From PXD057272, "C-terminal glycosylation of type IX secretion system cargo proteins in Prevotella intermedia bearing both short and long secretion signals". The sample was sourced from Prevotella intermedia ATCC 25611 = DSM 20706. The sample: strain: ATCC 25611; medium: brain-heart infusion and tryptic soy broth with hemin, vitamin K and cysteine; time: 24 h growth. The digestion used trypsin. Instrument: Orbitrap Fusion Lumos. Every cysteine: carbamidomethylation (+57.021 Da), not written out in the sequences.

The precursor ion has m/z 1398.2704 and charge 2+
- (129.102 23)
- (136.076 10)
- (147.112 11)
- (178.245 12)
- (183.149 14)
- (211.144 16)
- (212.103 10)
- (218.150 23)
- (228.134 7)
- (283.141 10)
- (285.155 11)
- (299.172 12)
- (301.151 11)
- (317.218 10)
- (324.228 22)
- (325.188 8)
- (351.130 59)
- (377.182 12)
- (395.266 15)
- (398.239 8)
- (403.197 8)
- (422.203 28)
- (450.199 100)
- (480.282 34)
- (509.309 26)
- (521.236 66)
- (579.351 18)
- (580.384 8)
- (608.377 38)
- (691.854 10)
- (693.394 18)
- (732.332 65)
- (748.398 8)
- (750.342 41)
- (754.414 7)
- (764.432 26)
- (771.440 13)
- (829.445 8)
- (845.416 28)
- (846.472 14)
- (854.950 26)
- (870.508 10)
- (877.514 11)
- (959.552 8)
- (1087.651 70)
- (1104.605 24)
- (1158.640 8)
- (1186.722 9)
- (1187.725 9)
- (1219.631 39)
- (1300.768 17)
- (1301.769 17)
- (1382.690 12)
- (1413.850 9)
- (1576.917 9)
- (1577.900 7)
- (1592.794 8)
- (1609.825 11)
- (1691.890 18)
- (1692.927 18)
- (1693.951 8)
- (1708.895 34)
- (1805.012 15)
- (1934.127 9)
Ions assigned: 450.20 = b5, 1087.65 = y10, 521.24 = b6, 732.33 = b8-H2O, 351.13 = b4, 750.34 = b8, 1219.63 = b12, 608.38 = internal PILANV, 480.28 = y4, 1708.90 = b16, 845.42 = b9-H2O, 422.20 = a5, 509.31 = internal PILAN, 764.43 = y7, 854.95 = b16(2+), 1104.61 = b11, 129.10 = y1-H2O, 218.15 = y2, 324.23 = internal PIL, 579.35 = y5, 1691.89 = b16-NH3, 693.39 = y6, 1301.77 = y12 M+1, 1300.77 = y12, 211.14 = internal PI, 1805.01 = y16, 395.27 = internal PILA, 846.47 = y15(2+), 183.15 = internal PI-CO, 1382.69 = b13, 299.17 = internal VAQ, 377.18 = internal NVY, 1609.83 = b15, 285.16 = internal ANV, 877.51 = y8, 301.15 = internal AQT, 147.11 = y1, 317.22 = y3, 691.85 = b13(2+), 283.14 = internal AQT-H2O, 136.08 = imm Y, 1413.85 = y13, 1576.92 = y14, 1187.73 = y11 M+1, 1186.72 = y11, 398.24 = internal LANV, 1592.79 = b15-NH3, 1158.64 = b22(2+), 748.40 = b14(2+), 228.13 = internal IN
Possible peptides: {"GGVDVAQTLKLDYINVPILANVYVAK and a sodium ion in place of a proton (+21.982 Da), position not fixed by the fragments": "90%"}
Precursor neutral mass: 2794.526 Da